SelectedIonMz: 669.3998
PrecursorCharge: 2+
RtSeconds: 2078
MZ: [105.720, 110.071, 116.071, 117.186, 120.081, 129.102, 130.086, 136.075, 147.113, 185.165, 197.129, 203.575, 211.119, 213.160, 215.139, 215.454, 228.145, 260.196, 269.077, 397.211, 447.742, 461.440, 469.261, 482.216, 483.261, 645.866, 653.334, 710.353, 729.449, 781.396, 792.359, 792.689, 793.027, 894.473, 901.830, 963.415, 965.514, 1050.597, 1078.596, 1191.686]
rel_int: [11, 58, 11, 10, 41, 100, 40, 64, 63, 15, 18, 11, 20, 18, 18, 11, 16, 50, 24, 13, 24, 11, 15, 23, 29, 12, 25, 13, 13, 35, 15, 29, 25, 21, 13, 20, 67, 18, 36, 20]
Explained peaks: y1-H2O = 129.102, y1-NH3 = 130.086, y1 = 147.113, int(PV) = 197.129, b2-NH3 = 211.119, b2 = 228.145, y2 = 260.196, b9 2+ = 447.742, b10 2+ = 483.261, b6 = 653.334, b7 = 710.353, b8 = 781.396, b9 = 894.473, b10 = 965.514, a11 = 1050.597, b11 = 1078.596, b12 = 1191.686
First choice: ARPVNDGALAILK
Estimated probability: 0.99
PTMs: none
Formula: C59H104N18O17
Calculated mass: 1336.7827 Da
Explained intensity: 55%
Bond coverage: 8 of 12
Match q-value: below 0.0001
Residues the ladder does not order: A1-R2, P3-D6

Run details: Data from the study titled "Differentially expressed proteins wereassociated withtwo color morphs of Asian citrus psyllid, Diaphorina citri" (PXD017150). Biological source: Diaphorina citri. Cleaved with trypsin. Instrument of acquisition: Q Exactive.